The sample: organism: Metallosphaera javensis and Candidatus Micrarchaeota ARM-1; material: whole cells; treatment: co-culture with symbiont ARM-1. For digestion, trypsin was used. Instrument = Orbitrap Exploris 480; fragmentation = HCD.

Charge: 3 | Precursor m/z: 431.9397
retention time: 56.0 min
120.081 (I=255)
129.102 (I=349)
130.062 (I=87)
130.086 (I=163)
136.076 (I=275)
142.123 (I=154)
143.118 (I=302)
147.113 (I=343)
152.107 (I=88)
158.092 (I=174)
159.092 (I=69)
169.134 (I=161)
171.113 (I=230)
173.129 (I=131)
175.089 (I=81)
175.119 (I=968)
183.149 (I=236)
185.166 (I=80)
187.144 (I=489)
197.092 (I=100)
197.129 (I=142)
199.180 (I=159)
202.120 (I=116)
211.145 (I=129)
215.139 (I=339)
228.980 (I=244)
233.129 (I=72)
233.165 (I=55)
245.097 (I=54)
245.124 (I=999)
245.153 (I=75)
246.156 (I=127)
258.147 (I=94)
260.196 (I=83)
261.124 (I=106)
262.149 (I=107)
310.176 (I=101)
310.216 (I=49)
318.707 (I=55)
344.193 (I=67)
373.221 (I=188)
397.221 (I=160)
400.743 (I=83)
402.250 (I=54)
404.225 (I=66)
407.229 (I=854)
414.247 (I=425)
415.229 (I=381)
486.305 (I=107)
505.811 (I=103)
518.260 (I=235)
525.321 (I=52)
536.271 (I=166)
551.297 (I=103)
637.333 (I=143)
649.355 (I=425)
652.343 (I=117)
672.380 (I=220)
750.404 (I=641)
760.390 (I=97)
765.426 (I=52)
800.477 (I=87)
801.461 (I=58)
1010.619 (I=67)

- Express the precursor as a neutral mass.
  1292.797 Da, obtained as 3 × (m/z − 1.00728).

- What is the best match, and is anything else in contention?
  LGIPLKWIPTR (almost certain, 99%)

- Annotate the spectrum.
  y1 (175.12), a2 (143.12), b2 (171.11), y5 (672.38), y3 (373.22), y1-NH3 (158.09), internal-WIP (397.22), y4 (486.31), y8^2+ (505.81), y6 (800.48), y6^2+ (400.74), imm W (159.09), y8 (1010.62), internal-PLKW (525.32)

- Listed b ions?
  b2.

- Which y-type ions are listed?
  y1, y3, y4, y5, y6 and y8.

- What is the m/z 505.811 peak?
  The peak at m/z 505.811 is assigned to y8^2+, which represents the last 8 residues (PLKWIPTR), charge 2+.